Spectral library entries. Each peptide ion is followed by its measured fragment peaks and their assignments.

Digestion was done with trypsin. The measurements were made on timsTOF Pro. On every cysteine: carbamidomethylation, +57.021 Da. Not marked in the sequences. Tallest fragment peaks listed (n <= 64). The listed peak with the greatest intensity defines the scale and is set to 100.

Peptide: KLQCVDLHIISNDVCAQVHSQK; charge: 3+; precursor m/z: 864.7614
314.184:19;
362.205:53;
483.756:25;
497.755:61 b8^2;
499.254:75 y4;
503.180:18;
554.299:94 b9^2;
554.797:96 b9^2+i;
585.775:21;
598.323:35 y5;
610.839:69 b10^2;
611.332:19 b5-H2O;
645.346:44 b11-H2O^2;
668.245:19;
687.306:20;
702.879:21;
730.334:35;
730.835:47;
735.385:23;
744.285:36;
744.358:21 b6;
744.796:18;
745.789:27;
754.886:18;
758.366:17;
768.886:100 b13^2;
772.084:25;
774.857:19;
785.376:18;
797.417:57 y7;
804.929:18;
808.069:23;
815.818:17;
816.062:39;
816.720:52;
818.418:40 b14^2;
819.422:41;
823.418:19;
838.865:18;
850.329:18;
850.845:19;
853.425:38;
857.435:28 b7;
858.755:31 p-H2O^3;
859.087:56 p-NH3^3;
866.911:30;
867.413:35;
888.947:17;
898.437:18 b15^2;
899.448:24;
935.967:22;
957.447:35 y8;
996.366:19;
998.493:24;
1022.532:17;
1039.512:23;
1056.510:44 y9;
1092.585:17;
1112.527:17;
1117.531:36;
1118.553:17;
1167.530:22 y20-NH3^2;
1176.054:18 y20^2;
1233.102:23
Chance of being right: 99%

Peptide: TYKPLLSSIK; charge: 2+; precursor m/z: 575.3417
205.566:3;
236.096:3;
237.122:2 a2;
238.126:5;
243.133:2;
265.111:3 b2;
271.148:3;
293.174:2 b5-H2O^2;
298.166:3;
321.223:3;
324.223:9 PLL internal;
341.259:3;
347.224:6 y3;
350.228:2;
373.237:2;
375.197:2 b3-H2O;
383.233:3;
393.240:5;
399.221:5;
401.230:2;
402.736:4;
405.715:4;
412.251:3;
431.270:3;
434.258:8 y4;
435.774:2;
443.286:9 y8^2;
462.271:6;
480.271:2;
486.334:2;
495.296:3;
498.286:14 PLLSS internal;
500.671:3;
505.279:3;
524.816:2 y9^2;
529.332:3 y5-H2O;
539.362:3;
547.311:4;
547.345:12 y5;
548.327:2;
549.345:4;
553.831:2;
564.351:4;
566.340:4 p-H2O^2;
569.349:2;
580.394:2;
583.372:3;
593.359:9;
604.355:2;
613.369:3;
643.368:3;
643.381:2;
650.379:2;
660.425:3 y6;
664.428:2;
709.454:3;
717.426:2;
721.457:5;
739.462:7 y7-H2O;
740.468:8;
757.473:100 y7;
867.542:3;
867.561:2 y8-H2O;
885.569:18 y8
Chance of being right: 99%

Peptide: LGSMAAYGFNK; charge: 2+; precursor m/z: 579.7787
287.199:14;
313.181:18;
314.189:11;
319.083:12;
347.142:11;
349.185:23;
362.144:14;
372.037:12;
381.168:11;
383.617:11;
384.227:11;
387.112:12;
387.708:15;
408.219:16 y3;
427.195:11;
435.298:11;
440.160:17;
451.219:11 y8^2;
454.182:25;
454.631:14;
456.218:11;
457.216:11;
459.197:12;
460.222:12 b5;
465.242:71 y4;
477.112:11;
477.646:12;
483.244:20;
490.713:11;
503.123:15;
514.229:12 y10-H2O^2;
518.256:14;
519.211:17;
525.333:21;
531.110:14;
536.213:20;
540.236:11;
546.320:19;
549.242:12;
553.332:11;
558.245:32;
571.223:12;
571.665:15;
571.841:14;
576.263:11;
600.272:16;
606.244:12;
628.299:57 y5;
682.307:29 y6-NH3;
698.294:11;
699.335:100 y6;
712.308:12;
723.262:13;
727.316:14;
766.309:15;
770.373:73 y7;
794.302:23;
828.313:15;
901.412:28 y8;
903.414:24;
988.449:12 y9;
1039.594:13;
1045.465:25 y10;
1047.460:20
Chance of being right: 99%